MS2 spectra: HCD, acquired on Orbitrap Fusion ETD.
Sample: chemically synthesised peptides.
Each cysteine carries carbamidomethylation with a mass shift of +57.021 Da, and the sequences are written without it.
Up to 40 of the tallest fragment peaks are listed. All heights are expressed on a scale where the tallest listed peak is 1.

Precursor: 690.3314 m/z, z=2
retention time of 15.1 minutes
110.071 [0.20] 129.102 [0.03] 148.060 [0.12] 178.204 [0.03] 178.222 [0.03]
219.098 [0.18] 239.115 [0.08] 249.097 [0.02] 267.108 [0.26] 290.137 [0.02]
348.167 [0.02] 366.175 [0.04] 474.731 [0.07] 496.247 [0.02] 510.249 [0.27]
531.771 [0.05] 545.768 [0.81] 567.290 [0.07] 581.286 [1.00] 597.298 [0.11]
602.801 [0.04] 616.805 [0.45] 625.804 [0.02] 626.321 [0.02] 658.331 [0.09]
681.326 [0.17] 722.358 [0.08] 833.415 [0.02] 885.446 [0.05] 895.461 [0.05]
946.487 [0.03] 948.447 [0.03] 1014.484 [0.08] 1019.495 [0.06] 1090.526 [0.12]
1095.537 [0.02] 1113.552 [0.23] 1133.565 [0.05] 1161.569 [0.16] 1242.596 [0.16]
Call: HEVERAPEAAAAE [almost certain]
Modified residues: none | Chemical formula: C57H90N18O22 | Precursor error: +0.4 ppm | Share of listed intensity explained: 89% | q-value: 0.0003 | Neutral mass: 1378.648 Da | Termini: one end was not made by the enzyme | Residues whose order the peaks leave open: R5-A6, P7-E8
Identified fragments: 110.071 = imm H | 148.060 = y1 | 219.098 = y2 | 239.115 = a2 | 249.097 = b2-H2O | 267.108 = b2 | 290.137 = y3 | 348.167 = b3-H2O | 366.175 = b3 | 474.731 = b8++ | 510.249 = b9++ | 545.768 = b10++ | 581.286 = b11++ | 616.805 = b12++ | 681.326 = precursor-H2O++ | 722.358 = b6 | 885.446 = y9 | 948.447 = b8 | 1014.484 = y10 | 1019.495 = b9 | 1090.526 = b10 | 1095.537 = y11-H2O | 1113.552 = y11 | 1133.565 = a11 | 1161.569 = b11 | 1242.596 = y12